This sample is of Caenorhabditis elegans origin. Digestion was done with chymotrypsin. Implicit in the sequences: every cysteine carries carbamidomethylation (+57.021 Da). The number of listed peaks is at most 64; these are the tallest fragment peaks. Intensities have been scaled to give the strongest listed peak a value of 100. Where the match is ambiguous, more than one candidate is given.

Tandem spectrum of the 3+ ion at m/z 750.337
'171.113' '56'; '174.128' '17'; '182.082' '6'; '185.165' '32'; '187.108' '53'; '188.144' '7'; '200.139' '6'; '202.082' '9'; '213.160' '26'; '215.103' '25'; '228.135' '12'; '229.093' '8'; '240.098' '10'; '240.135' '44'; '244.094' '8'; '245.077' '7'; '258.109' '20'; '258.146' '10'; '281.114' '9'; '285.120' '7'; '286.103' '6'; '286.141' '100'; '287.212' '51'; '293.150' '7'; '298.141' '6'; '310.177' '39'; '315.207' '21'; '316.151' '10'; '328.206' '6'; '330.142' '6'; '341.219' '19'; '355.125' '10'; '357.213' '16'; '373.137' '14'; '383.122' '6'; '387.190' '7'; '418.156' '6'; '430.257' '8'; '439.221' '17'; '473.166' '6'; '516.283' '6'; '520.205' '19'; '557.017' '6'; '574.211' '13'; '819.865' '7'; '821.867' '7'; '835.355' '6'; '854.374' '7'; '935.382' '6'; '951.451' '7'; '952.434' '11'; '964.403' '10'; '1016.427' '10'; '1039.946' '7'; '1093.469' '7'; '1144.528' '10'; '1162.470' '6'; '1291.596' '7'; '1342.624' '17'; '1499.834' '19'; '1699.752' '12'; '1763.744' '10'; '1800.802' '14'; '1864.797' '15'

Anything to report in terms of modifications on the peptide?
Yes, the peptide is modified: oxidation on M16.

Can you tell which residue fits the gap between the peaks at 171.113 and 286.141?
Spacing 115.028 -> aspartate (D), residue mass 115.027.

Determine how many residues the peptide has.
The peptide is 20 residues long.

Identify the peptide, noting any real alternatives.
AVDVTGGNEDFKDESM(+15.99)VEKY (0.99)

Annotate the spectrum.
b2 = 171.113 | y1 = 182.082 | internal GGN = 229.093 | a3 = 258.146 | b3 = 286.141 | y2-NH3 = 293.150 | internal DVT-H2O = 298.141 | y2 = 310.177 | internal DVT = 316.151 | internal TGGN = 330.142 | internal VEK = 357.213 | y3 = 439.221 | y8-CH4SO = 952.434 | y8 = 1016.427 | y18++ = 1039.946 | y9 = 1144.528 | y10 = 1291.596 | y11-CH4SO = 1342.624 | y15-CH4SO = 1699.752 | y15 = 1763.744 | y16-CH4SO = 1800.802 | y16 = 1864.797

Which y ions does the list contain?
y1, y2, y3, y8, y9, y10, y15, y16 and y18.